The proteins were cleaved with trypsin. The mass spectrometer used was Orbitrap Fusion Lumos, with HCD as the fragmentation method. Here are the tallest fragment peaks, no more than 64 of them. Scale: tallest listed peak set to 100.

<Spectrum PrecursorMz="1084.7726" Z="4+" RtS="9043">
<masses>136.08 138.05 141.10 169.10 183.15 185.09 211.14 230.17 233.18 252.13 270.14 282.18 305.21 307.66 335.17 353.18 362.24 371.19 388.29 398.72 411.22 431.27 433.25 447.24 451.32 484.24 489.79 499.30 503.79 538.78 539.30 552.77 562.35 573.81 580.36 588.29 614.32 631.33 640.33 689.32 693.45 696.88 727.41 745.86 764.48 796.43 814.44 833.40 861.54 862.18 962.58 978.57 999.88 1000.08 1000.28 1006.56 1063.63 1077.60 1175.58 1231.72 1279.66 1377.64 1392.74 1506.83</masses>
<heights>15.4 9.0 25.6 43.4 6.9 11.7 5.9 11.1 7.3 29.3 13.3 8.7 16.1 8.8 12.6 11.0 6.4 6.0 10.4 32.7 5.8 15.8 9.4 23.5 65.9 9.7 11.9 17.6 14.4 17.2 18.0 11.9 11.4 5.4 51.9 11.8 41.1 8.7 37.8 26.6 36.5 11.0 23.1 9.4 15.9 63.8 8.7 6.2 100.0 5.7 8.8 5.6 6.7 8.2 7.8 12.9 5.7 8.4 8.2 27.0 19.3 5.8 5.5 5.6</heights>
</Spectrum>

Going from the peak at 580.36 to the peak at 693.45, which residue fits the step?
The residue mass of leucine or isoleucine (L/I) is 113.08, which matches the gap of 113.09.

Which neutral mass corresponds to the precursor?
4335.061 Da = 4 × (m/z − 1.00728).

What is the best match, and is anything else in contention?
1. [+304.2071]-GHDLS[+79.9663]PLASDILTNTSGSM[+15.9949]DEGDDYLPATTPALEK[+304.2071]	99%

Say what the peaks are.
136.08 Imm-Y, 141.10 internal-PA-CO, 169.10 internal-PA, 183.15 internal-PL-CO, 211.14 internal-PL, 252.13 internal-PAT-H2O, 270.14 internal-PAT, 282.18 internal-PLA, 305.21 cleaved tag, 307.66 b3++, 362.24 b1+, 371.19 internal-PATT, 398.72 b5-H3PO4++, 411.22 internal-PALE, 431.27 y5++, 447.24 b6-H3PO4++, 451.32 y1+, 484.24 internal-PLASD, 499.30 b2+, 503.79 b7-H3PO4++, 539.30 b8-H3PO4++, 552.77 b7++, 562.35 y2-H2O+, 580.36 y2+, 588.29 b8++, 614.32 b3+, 640.33 b10-H3PO4++, 689.32 b10++, 693.45 y3+, 696.88 b11-H3PO4++, 727.41 b4+, 745.86 b11++, 764.48 y4+, 796.43 b5-H3PO4+, 861.54 y5+, 962.58 y6+, 1006.56 b7-H3PO4+, 1063.63 y7+, 1077.60 b8-H3PO4+, 1175.58 b8+, 1231.72 y9+, 1279.66 b10-H3PO4+, 1377.64 b10+, 1392.74 b11-H3PO4+

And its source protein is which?
Microtubule-associated protein 2 (MAP2, P11137), residues 721 to 755.

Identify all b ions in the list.
b1, b2, b3, b4, b7, b8, b10 and b11.

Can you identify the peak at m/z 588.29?
The signal at m/z 588.29 is annotated b8++: the first 8 residues (GHDLSPLA), charge 2+.

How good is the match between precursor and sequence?
Compared with the calculated m/z (1084.7732), the error amounts to -0.6 ppm.